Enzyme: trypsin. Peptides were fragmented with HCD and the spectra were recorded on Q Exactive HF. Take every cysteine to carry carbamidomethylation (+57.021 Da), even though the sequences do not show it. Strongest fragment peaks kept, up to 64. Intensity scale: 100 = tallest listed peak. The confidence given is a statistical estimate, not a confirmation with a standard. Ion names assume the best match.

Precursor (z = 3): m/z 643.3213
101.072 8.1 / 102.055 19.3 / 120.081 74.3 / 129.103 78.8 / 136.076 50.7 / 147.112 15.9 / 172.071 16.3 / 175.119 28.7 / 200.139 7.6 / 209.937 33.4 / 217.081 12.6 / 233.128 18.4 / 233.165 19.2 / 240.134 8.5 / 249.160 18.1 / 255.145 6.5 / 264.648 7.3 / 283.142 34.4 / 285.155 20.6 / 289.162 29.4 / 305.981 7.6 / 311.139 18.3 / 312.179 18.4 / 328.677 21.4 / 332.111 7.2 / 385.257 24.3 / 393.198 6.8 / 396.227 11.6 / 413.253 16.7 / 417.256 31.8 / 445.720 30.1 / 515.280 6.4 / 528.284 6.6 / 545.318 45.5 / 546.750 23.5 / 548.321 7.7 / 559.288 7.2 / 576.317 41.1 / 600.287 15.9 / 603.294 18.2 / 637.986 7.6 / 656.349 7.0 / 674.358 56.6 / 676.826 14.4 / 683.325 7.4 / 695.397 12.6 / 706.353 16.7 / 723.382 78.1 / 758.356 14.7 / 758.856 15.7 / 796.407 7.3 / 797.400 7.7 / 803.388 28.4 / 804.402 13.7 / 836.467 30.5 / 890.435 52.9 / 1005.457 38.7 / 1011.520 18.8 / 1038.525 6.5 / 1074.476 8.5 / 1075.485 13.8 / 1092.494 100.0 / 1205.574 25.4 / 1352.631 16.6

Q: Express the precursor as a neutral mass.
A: Mass (neutral) 1926.942 Da, computed as (m/z − 1.00728) × 3.

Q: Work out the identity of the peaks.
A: 175.119 is y1, 289.162 is y2, 417.256 is y3, 545.318 is y4, 674.358 is y5, 890.435 is y7, 445.720 is y7(2+), 1005.457 is y8, 1092.494 is y9, 546.750 is y9(2+), 1205.574 is y10, 603.294 is y10(2+), 676.826 is y11(2+), 758.356 is y12(2+), 413.253 is b4, 576.317 is b5, 723.382 is b6, 836.467 is b7, 1038.525 is b9, 528.284 is y4-NH3, 264.648 is y4-NH3(2+), 656.349 is y5-H2O, 328.677 is y5-H2O(2+), 393.198 is y6-H2O(2+), 1074.476 is y9-H2O, 283.142 is b3-NH3, 396.227 is b4-NH3, 559.288 is b5-NH3, 706.353 is b6-NH3, 683.325 is b12-H2O(2+), 385.257 is a4, 548.321 is a5, 172.071 is GN internal, 217.081 is SE internal, 285.155 is GNI internal, 311.139 is YF internal, 332.111 is DSE internal, 101.072 is immonium Q, 102.055 is immonium E, 120.081 is immonium F, 136.076 is immonium Y, 758.856 is y12(2+) isotope

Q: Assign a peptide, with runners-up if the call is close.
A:
1. KGNIYFISDSEEQKNR: 0.99

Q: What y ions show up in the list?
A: y1, y2, y3, y4, y5, y7, y8, y9, y10, y11 and y12.

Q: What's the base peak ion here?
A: The signal at m/z 1092.494 is annotated y9: the last 9 residues (SDSEEQKNR), charge 1+.